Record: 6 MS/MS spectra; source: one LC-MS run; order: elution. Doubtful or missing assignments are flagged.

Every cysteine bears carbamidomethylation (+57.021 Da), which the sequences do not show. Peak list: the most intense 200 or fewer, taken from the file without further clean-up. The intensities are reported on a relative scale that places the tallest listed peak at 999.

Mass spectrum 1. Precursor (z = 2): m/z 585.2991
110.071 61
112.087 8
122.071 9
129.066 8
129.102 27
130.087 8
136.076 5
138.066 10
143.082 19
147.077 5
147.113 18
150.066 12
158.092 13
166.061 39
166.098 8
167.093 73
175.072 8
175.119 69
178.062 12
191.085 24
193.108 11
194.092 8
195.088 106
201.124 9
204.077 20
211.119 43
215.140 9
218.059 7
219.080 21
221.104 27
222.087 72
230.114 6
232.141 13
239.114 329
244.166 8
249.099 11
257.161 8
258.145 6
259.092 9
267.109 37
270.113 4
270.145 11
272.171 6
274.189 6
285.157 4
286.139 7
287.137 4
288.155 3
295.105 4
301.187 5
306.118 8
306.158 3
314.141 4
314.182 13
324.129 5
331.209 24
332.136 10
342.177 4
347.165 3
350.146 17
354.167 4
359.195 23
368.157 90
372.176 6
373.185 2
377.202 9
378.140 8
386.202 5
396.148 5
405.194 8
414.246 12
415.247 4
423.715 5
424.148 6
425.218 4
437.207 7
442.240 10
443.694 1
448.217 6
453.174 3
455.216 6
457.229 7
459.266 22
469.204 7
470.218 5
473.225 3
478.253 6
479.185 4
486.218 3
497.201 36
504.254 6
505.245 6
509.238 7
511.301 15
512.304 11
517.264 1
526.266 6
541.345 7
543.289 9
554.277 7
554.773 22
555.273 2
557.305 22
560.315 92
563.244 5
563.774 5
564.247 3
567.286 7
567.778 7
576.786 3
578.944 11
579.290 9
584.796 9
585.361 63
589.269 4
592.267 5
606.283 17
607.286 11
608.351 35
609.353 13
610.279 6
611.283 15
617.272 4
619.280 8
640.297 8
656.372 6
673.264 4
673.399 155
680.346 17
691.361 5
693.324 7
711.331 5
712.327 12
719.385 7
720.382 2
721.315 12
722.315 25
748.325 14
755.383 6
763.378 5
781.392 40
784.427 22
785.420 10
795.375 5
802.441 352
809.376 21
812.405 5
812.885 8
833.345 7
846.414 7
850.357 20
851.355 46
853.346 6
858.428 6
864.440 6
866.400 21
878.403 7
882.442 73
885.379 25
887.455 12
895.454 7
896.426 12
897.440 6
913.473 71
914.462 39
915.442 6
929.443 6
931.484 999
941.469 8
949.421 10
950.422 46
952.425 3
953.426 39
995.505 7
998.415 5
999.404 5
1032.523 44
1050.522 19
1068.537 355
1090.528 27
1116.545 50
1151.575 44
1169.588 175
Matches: no peptide assigned

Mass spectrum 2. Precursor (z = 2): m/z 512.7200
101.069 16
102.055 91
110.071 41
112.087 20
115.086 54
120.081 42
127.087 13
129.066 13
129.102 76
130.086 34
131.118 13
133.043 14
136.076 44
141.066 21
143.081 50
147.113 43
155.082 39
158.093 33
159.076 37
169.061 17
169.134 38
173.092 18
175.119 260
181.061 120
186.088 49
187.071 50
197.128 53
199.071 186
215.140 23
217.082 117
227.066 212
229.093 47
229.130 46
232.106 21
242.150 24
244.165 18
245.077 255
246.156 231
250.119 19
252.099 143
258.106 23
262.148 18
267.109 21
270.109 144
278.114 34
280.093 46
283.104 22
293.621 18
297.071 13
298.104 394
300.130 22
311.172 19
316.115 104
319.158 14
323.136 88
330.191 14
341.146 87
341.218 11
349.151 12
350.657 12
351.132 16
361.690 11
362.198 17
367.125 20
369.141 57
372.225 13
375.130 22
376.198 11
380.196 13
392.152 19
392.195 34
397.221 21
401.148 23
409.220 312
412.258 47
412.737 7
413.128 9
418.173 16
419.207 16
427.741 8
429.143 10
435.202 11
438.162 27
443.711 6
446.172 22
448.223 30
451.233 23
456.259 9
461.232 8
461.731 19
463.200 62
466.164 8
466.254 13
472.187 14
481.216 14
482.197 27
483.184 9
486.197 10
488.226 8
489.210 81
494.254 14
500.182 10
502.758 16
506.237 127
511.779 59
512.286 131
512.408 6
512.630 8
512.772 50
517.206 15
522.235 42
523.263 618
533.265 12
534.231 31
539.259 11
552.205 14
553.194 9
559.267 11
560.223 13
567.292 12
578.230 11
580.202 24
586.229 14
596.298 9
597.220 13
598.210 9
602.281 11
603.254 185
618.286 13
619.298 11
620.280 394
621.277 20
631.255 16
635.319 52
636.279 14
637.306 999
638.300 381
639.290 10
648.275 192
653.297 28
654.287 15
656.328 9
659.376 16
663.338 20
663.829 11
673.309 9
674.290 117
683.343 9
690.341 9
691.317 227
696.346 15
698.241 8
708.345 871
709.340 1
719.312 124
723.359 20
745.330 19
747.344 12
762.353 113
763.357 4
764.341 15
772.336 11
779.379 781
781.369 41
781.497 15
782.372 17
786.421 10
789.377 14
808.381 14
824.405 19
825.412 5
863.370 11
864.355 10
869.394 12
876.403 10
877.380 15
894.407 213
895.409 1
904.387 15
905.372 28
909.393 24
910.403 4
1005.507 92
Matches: unidentified
Part of the spectrum fits: EDAANNYAR (2+, m/z 512.23): y1 175.119, b2 245.077, y2 246.156, b3 316.115, y3 409.220, y4 523.263, y5 637.306, y6 708.345, y7 779.379, y8 894.407

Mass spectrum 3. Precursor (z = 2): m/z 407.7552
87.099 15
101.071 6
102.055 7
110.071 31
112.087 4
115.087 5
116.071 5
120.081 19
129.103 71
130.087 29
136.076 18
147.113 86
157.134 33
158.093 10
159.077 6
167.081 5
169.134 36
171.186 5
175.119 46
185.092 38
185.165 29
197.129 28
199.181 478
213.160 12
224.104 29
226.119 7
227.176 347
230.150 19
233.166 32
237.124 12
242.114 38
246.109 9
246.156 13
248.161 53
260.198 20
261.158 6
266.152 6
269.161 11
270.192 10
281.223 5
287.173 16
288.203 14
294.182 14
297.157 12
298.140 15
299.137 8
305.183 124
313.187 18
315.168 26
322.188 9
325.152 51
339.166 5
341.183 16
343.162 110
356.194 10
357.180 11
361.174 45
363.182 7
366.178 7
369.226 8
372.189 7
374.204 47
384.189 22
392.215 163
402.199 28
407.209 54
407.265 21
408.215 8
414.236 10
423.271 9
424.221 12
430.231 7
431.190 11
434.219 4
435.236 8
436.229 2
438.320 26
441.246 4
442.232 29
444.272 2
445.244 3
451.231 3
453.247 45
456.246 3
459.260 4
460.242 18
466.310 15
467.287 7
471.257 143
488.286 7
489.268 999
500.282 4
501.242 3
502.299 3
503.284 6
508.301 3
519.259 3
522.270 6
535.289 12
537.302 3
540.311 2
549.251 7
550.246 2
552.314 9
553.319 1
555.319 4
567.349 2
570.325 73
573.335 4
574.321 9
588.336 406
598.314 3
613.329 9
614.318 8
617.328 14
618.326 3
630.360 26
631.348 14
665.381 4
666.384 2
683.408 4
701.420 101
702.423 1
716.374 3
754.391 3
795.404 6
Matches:
1) ILVPSGTK [99%]
PTMs: none; Calculated monoisotopic mass: 813.4960 Da; Precursor mass error: -0.2 ppm; Bond coverage: 7 of 7
Peak assignments:
y5 489.268
a2 199.181
y6 588.336
b2 227.176
y4 392.215
y5-H2O 471.257
y3 305.183
internal PSGT 343.162
y7 701.420
y1 147.113
y6-H2O 570.325
y1-H2O 129.103
y2 248.161
y4-H2O 374.204
internal PSG 242.114
internal PS 185.092
internal VP-CO 169.134
y1-NH3 130.087
internal LV-CO 185.165
internal PSG-H2O 224.104
internal VP 197.129
y2-H2O 230.150
internal VPSG 341.183
y3-H2O 287.173
internal LV 213.160
internal SGT 246.109
internal GT 159.077
internal PS-H2O 167.081
y7-H2O 683.408
b6 567.349
y7 isotope 702.423

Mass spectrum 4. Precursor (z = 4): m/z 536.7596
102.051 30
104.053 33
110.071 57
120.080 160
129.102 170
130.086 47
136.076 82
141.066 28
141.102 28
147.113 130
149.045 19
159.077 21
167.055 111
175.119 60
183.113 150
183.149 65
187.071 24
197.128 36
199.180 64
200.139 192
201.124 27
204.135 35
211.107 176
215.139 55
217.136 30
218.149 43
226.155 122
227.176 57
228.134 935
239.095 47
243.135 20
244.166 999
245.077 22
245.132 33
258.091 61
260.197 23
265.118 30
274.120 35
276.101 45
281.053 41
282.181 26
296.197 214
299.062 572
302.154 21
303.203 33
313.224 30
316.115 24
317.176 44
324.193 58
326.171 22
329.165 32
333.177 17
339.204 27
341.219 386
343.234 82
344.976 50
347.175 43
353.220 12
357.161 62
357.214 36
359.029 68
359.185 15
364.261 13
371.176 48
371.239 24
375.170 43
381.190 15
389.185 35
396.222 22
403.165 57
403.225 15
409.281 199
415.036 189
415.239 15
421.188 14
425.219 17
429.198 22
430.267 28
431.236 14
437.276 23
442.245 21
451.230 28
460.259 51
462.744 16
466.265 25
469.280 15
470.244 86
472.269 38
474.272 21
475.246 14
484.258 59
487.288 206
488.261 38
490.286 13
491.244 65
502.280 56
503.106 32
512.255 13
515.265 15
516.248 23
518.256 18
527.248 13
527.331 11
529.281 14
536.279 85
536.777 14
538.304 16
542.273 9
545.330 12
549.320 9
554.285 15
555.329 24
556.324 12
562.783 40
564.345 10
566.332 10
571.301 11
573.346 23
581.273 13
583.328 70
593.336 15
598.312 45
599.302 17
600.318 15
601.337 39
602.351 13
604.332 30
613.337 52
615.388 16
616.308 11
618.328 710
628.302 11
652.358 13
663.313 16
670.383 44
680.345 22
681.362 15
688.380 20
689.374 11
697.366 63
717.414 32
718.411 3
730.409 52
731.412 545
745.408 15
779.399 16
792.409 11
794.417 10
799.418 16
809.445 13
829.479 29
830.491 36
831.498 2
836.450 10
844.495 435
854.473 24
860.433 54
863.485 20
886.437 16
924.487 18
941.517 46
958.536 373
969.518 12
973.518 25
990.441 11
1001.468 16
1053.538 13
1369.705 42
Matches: none found
Part of the spectrum fits: INLLMGSVPK (2+, m/z 536.32): y1 147.113, b2 228.134, y2 244.166, b3 341.219, y3 343.234, y4 430.267, y5 487.288, y6 618.328, y7 731.412, y8 844.495, y9 958.536

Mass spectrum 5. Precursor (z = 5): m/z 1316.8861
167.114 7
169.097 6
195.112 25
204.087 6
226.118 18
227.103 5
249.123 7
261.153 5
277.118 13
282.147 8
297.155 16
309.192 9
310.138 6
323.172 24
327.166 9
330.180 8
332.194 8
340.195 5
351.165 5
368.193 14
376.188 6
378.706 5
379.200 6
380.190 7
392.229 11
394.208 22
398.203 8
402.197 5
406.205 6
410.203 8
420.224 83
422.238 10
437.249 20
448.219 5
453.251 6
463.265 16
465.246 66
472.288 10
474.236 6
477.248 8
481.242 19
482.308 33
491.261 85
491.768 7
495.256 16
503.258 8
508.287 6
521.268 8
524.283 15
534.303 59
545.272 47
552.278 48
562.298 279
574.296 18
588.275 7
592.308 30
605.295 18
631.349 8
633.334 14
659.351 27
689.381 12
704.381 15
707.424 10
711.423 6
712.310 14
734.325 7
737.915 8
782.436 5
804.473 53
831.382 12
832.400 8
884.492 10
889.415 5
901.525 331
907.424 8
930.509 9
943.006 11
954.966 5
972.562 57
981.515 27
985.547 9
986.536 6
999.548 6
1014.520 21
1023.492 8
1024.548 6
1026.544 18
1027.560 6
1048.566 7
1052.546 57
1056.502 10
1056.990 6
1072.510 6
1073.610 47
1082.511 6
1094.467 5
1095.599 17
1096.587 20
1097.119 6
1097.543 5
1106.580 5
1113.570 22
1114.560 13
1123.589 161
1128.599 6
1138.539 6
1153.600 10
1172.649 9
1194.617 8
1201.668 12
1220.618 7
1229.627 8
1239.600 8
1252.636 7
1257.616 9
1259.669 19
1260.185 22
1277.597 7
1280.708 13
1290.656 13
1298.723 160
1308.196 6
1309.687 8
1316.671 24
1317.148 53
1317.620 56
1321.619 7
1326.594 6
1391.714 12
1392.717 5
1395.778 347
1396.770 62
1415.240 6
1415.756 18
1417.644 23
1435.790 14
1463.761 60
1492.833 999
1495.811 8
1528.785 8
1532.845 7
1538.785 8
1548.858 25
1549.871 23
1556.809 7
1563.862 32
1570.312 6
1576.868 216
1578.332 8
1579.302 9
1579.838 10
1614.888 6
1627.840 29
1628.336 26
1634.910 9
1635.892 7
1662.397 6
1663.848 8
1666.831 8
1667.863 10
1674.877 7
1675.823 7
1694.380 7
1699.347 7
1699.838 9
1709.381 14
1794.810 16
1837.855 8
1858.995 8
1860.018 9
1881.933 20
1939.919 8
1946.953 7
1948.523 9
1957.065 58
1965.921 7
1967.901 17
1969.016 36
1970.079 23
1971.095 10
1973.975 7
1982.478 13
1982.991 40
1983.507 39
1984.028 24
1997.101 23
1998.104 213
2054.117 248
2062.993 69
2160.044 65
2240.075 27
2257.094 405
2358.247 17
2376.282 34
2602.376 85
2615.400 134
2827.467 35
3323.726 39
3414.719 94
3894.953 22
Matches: not identified

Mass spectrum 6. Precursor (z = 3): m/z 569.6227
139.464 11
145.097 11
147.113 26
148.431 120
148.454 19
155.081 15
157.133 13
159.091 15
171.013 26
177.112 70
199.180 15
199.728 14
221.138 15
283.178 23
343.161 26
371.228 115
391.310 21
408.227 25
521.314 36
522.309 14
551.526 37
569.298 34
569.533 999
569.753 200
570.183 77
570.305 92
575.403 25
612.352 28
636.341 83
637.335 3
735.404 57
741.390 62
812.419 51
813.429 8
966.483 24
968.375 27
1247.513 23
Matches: no reliable match

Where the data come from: Recorded for this sample: organism: Cuerna striata; material: spermatostyles (pooled from several males); extract: SDS-PAGE gel slice, in-gel tryptic digest; fraction: gel slice 2. The peptides come from proteins digested with trypsin. For these measurements the instrument was Orbitrap Fusion Lumos.